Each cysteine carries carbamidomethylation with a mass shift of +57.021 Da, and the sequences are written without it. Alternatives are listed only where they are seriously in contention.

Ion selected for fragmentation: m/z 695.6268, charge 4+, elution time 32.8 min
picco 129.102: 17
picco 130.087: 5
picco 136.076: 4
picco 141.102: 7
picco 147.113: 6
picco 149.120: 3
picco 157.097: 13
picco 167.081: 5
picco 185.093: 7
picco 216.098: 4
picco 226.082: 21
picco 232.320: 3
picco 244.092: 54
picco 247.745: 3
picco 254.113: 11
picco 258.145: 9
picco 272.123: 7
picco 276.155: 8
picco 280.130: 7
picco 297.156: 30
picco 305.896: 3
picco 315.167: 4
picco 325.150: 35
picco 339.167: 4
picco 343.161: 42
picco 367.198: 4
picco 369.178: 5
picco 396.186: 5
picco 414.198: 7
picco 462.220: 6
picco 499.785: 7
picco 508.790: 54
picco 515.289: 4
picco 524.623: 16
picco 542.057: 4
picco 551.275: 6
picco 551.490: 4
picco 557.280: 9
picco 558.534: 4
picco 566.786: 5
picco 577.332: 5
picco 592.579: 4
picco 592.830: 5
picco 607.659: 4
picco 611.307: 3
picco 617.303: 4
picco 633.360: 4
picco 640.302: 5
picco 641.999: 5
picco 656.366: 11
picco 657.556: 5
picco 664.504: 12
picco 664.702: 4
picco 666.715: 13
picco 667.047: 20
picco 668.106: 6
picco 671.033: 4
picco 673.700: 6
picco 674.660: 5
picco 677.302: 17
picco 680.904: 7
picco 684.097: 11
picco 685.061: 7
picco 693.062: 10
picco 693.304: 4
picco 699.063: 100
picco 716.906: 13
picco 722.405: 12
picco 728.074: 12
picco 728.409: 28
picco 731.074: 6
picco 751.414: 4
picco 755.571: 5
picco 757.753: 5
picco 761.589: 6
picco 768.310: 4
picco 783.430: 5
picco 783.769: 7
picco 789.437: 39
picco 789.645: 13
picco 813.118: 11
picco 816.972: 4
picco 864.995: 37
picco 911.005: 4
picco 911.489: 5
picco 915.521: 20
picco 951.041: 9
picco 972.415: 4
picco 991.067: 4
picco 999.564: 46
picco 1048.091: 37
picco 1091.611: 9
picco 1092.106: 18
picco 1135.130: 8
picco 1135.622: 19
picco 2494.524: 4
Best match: ENVAPSSPPATPAKPAPAPERRPADKK
How sure: 0.99
Close rivals: none found
Mods: none | Elemental formula: C121H199N37O38 | Precursor error: +0.2 ppm | Share of listed intensity explained: 61% | Bonds covered: 13 of 26 | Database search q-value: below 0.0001 | From protein: Ankyrin repeat domain-containing protein 17 isoform X1 (LOC113496677, A0A7E5VUF2)
Fragment matches:
| m/z | ion |
|---|---|
| 147.113 | y1 |
| 999.564 | y8 |
| 716.906 | y13^2 |
| 864.995 | y16^2 |
| 915.521 | y17^2 |
| 951.041 | y18^2 |
| 666.715 | y19^3 |
| 1048.091 | y20^2 |
| 699.063 | y20^3 |
| 1091.611 | y21^2 |
| 728.074 | y21^3 |
| 1135.130 | y22^2 |
| 789.437 | y23^3 |
| 813.118 | y24^3 |
| 244.092 | b2 |
| 343.161 | b3 |
| 414.198 | b4 |
| 129.102 | y1-H2O |
| 130.087 | y1-NH3 |
| 226.082 | b2-H2O |
| 325.150 | b3-H2O |
| 396.186 | b4-H2O |
| 216.098 | a2 |
| 315.167 | a3 |
| 157.097 | int PS-CO |
| 167.081 | int PS-H2O |
| 185.093 | int PS |
| 254.113 | int PSS-H2O |
| 272.123 | int PSS |
| 367.198 | int PPAT |
| 369.178 | int PSSP |
| 667.047 | y19^3 isotope |
| 728.409 | y21^3 isotope |
| 1092.106 | y21^2 isotope |
| 1135.622 | y22^2 isotope |

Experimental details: Derived from Trichoplusia ni. The proteins were cleaved with trypsin. These are HCD spectra acquired on Orbitrap Exploris 480.